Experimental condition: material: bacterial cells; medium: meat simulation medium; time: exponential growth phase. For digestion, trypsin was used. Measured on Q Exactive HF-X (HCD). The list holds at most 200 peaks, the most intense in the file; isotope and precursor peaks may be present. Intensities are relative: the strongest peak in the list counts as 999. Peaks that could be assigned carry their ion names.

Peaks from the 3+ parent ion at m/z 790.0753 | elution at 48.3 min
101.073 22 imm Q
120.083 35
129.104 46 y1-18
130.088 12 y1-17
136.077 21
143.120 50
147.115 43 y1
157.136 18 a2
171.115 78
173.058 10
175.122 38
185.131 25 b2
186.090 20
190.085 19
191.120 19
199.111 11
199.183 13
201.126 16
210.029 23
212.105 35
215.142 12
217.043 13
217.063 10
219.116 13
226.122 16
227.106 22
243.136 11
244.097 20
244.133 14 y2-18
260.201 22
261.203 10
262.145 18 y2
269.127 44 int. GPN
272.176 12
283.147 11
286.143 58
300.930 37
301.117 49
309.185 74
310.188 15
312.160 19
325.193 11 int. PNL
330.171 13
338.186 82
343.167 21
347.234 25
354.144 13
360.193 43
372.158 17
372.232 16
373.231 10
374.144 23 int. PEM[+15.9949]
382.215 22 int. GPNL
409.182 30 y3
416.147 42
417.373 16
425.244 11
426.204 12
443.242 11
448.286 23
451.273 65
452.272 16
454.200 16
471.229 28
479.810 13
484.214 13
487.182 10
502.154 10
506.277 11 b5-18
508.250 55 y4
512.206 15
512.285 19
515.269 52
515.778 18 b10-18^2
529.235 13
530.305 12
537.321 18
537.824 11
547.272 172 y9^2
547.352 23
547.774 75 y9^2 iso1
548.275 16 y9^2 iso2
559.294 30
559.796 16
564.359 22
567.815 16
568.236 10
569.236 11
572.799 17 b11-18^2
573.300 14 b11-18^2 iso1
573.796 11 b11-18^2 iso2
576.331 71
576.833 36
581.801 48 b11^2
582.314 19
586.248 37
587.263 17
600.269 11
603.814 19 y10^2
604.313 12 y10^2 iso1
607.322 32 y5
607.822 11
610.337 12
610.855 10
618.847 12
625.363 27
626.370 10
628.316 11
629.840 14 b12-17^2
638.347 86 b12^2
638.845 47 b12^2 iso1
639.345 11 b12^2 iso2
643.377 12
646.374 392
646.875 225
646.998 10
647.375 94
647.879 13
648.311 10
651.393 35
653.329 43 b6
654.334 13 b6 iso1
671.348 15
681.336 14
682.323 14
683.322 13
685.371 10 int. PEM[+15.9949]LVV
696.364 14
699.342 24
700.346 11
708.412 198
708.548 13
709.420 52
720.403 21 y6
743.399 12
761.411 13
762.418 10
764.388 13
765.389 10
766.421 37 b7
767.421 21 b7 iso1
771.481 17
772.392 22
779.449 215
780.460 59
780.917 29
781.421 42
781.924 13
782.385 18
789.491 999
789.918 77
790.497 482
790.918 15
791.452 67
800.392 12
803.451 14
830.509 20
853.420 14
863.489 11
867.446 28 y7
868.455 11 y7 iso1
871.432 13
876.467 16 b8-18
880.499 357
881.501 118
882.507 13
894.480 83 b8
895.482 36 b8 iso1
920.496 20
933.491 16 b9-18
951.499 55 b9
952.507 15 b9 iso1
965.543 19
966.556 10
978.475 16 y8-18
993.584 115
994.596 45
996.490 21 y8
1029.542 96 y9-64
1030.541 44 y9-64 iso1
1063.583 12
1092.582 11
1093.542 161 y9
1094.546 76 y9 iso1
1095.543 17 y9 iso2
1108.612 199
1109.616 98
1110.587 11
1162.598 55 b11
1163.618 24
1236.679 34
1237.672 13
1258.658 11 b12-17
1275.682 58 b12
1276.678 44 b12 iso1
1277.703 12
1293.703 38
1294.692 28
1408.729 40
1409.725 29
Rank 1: IATTHEIQGPNLPEM[+15.9949]LVVM[+15.9949]DK
Confidence: very strong
Mods: oxidation on M15 and oxidation on M19
Monoisotopic mass: 2367.1814 Da
Mass error: +9.6 ppm
Explained intensity: 23%
Cleavages seen: 15 of 20
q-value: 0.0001
Stretches of unproven order: I1-A2, T3-E6, P10-N11
Probably mixed in: VADGQDLTAGSIIYR/2 at m/z 789.92, with b2 171.12, y1 175.12, b3 286.14, y2 338.19, b4 343.17, y3 451.27, b5 471.23, y4 564.36, y5 651.39, b7 699.34, y6 708.41, y7 779.45, b8 800.39, b9 871.43, y8 880.50, y9 993.58, y10 1108.61, y11 1236.68, y12 1293.70, y13 1408.73